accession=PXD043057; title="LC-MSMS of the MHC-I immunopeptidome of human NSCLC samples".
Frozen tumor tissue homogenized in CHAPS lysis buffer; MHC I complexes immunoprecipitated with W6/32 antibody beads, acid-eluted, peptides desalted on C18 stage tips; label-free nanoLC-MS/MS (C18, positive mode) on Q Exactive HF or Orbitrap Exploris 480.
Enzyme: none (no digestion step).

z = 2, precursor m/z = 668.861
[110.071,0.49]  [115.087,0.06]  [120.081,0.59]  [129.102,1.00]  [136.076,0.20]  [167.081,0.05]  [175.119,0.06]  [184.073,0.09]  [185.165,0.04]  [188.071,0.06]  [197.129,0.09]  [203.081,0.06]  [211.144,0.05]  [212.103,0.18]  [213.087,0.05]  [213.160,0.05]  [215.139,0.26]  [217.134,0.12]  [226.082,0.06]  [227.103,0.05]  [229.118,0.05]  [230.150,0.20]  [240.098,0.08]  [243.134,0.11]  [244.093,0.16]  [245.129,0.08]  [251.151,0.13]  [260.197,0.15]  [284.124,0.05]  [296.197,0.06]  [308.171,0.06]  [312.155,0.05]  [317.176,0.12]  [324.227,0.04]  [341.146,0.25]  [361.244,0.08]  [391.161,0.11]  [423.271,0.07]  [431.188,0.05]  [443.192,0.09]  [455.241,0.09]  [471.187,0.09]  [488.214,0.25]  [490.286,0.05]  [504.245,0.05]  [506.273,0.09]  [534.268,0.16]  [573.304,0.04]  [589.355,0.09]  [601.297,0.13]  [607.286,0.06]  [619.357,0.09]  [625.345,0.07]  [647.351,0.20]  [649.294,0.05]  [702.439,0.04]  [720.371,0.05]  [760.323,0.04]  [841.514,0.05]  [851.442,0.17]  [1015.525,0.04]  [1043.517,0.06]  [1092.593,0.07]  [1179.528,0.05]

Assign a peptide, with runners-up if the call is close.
{"FPNEFIVETKI": 0.99}

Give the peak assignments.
[(120.081, "Imm-F"), (217.134, "a2"), (245.129, "b2"), (260.197, "y2"), (341.146, "internal PNE"), (361.244, "y3"), (391.161, "internal NEF"), (471.187, "b4-17"), (488.214, "b4"), (490.286, "y4"), (504.245, "internal NEFI"), (589.355, "y5"), (601.297, "internal PNEFI"), (702.439, "y6"), (1092.593, "y9")]

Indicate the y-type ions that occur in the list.
y2, y3, y4, y5, y6 and y9.

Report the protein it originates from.
Integral membrane protein 2A (ITM2A, O43736), residues 250 to 260.

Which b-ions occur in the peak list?
b2 and b4.

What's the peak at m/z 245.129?
At m/z 245.129 the ion is b2, which denotes the first 2 residues (FP), charge 1+.